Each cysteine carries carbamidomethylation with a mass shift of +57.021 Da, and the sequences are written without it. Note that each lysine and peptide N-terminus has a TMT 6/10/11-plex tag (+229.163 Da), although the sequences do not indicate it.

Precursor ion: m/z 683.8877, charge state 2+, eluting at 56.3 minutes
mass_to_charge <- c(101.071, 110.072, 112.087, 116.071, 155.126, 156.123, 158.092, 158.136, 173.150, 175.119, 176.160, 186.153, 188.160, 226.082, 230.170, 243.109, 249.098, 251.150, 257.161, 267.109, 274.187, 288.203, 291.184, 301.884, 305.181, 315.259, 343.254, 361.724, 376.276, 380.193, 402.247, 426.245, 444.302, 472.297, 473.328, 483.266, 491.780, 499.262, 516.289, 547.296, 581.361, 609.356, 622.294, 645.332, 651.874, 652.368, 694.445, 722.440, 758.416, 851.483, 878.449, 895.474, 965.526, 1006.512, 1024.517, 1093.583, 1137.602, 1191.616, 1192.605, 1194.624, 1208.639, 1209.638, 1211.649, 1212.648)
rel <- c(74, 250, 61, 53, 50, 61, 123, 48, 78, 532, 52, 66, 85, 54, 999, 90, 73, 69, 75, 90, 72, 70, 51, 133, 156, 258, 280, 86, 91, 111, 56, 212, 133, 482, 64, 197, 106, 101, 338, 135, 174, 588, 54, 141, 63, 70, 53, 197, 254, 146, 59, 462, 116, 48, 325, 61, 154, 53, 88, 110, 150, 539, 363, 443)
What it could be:
1. LEHLENQVR (confidence 0.99)
Mods: only the fixed ones
Calculated monoisotopic mass: 1365.7568 Da
Error: +3.0 ppm
Matched intensity: 69%
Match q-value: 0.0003
Protein: BRI3-binding protein (Bri3bp, Q8BXV2)
Protein positions: 226-234
Protein's organism: Mus musculus
Measured neutral mass: 1365.761 Da
Residues whose order the peaks leave open: none
Fragment assignments: {"Q immonium": 101.071, "H immonium": 110.072, "R-NH3 immonium": 112.087, "y1-NH3": 158.092, "y1": 175.119, "intact tag": 230.170, "int. NQ": 243.109, "int. EH-H2O": 249.098, "int. HL": 251.150, "y2-NH3": 257.161, "int. EH": 267.109, "y2": 274.187, "a1": 315.259, "b1": 343.254, "b4^2": 361.724, "int. EHL": 380.193, "y3": 402.247, "b5^2": 426.245, "a2": 444.302, "b2": 472.297, "b6^2": 483.266, "y4-NH3": 499.262, "y4": 516.289, "b7^2": 547.296, "a3": 581.361, "b3": 609.356, "y5": 645.332, "a4": 694.445, "b4": 722.440, "y6": 758.416, "b5": 851.483, "y7-NH3": 878.449, "y7": 895.474, "b6": 965.526, "y8-H2O": 1006.512, "y8": 1024.517, "b7": 1093.583}

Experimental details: The biological source of the sample is Mus musculus. Digestion of the proteins employed trypsin. The spectra come from Q Exactive HF, and fragmentation was by HCD.